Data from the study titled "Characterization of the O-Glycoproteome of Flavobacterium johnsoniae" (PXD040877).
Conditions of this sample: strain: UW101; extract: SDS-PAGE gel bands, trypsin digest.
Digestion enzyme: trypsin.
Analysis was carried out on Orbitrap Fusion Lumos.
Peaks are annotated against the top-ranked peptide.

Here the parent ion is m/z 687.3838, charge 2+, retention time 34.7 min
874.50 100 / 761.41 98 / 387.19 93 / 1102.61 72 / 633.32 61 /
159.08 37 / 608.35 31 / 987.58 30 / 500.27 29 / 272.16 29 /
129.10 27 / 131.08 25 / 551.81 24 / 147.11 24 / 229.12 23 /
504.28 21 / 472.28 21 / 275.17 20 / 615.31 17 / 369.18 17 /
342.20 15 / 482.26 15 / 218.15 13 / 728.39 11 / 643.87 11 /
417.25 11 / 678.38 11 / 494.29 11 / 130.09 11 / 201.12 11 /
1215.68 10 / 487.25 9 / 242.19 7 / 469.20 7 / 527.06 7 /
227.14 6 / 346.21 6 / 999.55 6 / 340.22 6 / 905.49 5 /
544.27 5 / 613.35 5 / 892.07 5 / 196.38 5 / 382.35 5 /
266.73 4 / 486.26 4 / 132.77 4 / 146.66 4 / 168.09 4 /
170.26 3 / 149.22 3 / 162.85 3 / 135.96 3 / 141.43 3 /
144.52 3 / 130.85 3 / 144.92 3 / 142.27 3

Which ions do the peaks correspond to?
874.50 y9 | 761.41 y8 | 387.19 b4 | 1102.61 y11 | 633.32 y7 | 159.08 b2 | 608.35 y12(2+) | 987.58 y10 | 500.27 b5 | 272.16 b3 | 129.10 y1-H2O | 131.08 a2 | 551.81 y11(2+) | 147.11 y1 | 229.12 int ID | 504.28 y6 | 472.28 a5 | 275.17 y3 | 615.31 y7-H2O | 369.18 b4-H2O | 342.20 int IDI | 482.26 b5-H2O | 218.15 y2 | 643.87 y13(2+) | 417.25 y5 | 678.38 prec-H2O(2+) | 494.29 y10(2+) | 130.09 y1-NH3 | 201.12 y2-NH3 | 1215.68 y12 | 487.25 y6-NH3 | 242.19 int LK | 346.21 y4 | 613.35 b6

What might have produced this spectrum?
SAIDILKESAAGAK 99%

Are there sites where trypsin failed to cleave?
1 (after K7).

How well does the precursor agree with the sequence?
The theoretical value, m/z 687.3854, yields a relative error of -2.3 ppm.

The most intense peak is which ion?
m/z: 874.50 | Ion: y9 | Description: the last 9 residues (LKESAAGAK), charge 1+

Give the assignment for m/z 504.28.
m/z 504.28: y6, the last 6 residues (SAAGAK), charge 1+.